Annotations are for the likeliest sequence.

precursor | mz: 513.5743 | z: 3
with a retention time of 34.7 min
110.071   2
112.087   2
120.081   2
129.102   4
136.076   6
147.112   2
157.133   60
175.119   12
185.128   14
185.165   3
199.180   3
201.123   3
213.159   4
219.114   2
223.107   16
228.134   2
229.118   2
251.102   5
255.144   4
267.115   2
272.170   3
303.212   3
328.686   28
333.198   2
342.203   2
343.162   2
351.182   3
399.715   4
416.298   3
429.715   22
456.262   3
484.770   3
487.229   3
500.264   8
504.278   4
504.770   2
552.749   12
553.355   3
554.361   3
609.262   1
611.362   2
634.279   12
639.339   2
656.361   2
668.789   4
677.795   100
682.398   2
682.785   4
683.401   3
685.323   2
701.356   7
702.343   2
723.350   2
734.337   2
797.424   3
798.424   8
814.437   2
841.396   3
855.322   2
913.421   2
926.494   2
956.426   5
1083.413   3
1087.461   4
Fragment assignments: y1 at 175.119; y2 at 272.170; y4 at 500.264; y5 at 656.361; y5(2+) at 328.686; y7(2+) at 429.715; y8(2+) at 487.229; y9(2+) at 552.749; y11(2+) at 677.795; y12(2+) at 734.337; b2 at 185.128; b11(2+) at 634.279; y2-NH3 at 255.144; y5-NH3 at 639.339; y7-NH3 at 841.396; y8-NH3 at 956.426; y9-NH3 at 1087.461; y11-H2O(2+) at 668.789; a2 at 157.133; internal-IS at 201.123; internal-SY-CO at 223.107; internal-SY at 251.102; immonium R-NH3 at 112.087; immonium Y at 136.076
Hits:
1. AISYMDSDRPMPR (near certain, 99%)
PTMs: none | Precursor error: -0.4 ppm | Bond coverage: 9 of 12 | Observed mass: 1537.701 Da | Specificity: one end was not made by the enzyme | Order not fixed by the main ion series: S3-Y4, S7-D8, P10-M11

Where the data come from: In terms of species, the sample is from Maribacter sp. MAR_2009_72. Enzyme used for proteolysis: trypsin. These are HCD spectra acquired on Q Exactive HF.